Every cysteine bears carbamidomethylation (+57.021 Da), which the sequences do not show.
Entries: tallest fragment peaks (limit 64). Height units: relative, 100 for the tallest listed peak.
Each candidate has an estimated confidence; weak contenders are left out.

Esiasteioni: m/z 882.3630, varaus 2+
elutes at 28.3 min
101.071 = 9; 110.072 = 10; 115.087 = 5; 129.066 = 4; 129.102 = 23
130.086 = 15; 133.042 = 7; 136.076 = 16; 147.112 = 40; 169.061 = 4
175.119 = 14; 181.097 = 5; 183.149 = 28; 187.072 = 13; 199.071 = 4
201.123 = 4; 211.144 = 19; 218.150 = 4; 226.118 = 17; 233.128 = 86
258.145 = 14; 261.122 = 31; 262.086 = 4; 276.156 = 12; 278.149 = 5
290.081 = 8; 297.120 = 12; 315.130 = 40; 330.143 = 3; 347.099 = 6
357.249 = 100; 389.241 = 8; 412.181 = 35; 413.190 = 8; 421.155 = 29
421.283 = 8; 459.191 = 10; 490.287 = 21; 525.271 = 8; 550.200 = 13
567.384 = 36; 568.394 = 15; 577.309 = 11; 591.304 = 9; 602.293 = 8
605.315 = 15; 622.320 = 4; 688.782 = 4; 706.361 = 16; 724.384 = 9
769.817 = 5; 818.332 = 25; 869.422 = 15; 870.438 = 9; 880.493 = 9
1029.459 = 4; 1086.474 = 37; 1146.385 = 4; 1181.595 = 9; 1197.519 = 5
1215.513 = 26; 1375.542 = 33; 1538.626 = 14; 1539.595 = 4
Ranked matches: {"GAPYCEGCYTDTLEK": "confident, 99%"}
Modifications: only the fixed ones | Precursor mass error: -3.6 ppm | Share of listed intensity explained: 42% | Backbone bonds with an ion: 13 of 14 | From protein: Zyxin (ZYX, Q15942) | Position in protein: 429-443 | Organism: Homo sapiens | Neutral mass: 1762.711 Da | Residues the ladder does not order: G1-A2
Labelled peaks:
- 147.112: y1
- 1086.474: y9
- 1375.542: y11
- 421.155: int(PYC)
- 1215.513: y10
- 818.332: y13(2+)
- 129.102: y1-H2O
- 490.287: y4
- 226.118: b3
- 136.076: imm. Y
- 706.361: y6
- 130.086: y1-NH3
- 869.422: y7
- 605.315: y5
- 258.145: y2-H2O
- 1538.626: y12
- 550.200: int(PYCE)
- 276.156: y2
- 101.071: a2
- 389.241: y3
- 133.042: imm. C(cam)
- 347.099: int(CEG)
- 769.817: y12(2+)
- 1197.519: y10-H2O
- 1029.459: y8
- 129.066: b2

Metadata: Sampled organism(s): Homo sapiens. Recorded for this sample: run type: fraction series; strain: MHCC97H; material: cells; health: hepatocellular carcinoma; method: Q Exactive, data-dependent LC-MS/MS. Fragmentation = HCD.